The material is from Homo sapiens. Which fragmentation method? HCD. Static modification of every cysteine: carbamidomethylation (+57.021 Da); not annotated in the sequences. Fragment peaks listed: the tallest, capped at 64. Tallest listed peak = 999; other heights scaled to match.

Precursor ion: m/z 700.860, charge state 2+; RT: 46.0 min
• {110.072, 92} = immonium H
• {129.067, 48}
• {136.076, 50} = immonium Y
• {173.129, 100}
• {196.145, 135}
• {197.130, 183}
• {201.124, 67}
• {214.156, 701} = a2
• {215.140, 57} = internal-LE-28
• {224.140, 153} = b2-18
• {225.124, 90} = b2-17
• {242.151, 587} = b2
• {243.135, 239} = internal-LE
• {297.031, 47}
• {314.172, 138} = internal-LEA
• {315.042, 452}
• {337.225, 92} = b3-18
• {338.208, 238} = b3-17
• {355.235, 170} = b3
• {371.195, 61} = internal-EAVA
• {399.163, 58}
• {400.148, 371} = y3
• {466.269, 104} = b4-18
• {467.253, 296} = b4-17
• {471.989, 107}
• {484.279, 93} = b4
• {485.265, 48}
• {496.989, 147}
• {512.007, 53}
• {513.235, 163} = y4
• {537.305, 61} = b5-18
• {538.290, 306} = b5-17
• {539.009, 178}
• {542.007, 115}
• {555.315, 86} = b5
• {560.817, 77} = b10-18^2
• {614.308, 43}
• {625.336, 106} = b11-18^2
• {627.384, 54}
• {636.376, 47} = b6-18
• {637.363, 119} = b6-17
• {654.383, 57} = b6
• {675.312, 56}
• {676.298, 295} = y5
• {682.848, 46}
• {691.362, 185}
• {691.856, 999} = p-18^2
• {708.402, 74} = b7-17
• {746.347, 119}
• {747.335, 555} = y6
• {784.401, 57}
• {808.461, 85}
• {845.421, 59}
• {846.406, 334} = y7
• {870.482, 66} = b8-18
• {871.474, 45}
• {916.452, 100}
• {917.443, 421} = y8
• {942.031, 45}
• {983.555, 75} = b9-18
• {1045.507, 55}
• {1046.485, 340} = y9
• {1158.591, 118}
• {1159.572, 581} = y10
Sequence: QILEAVAYLHEN[+0.9840]
Probability correct: 99%
Alternatives: n/a
PTMs: deamidation on N12; Chemical formula: C63H97N15O21; Calculated mass: 1399.6983 Da; Share of listed intensity explained: 75%; Bonds covered: 8 of 11; Protein match: Calcium/calmodulin-dependent protein kinase type IV (CAMK4, Q16566); Species: Homo sapiens; Precursor neutral mass: 1399.705 Da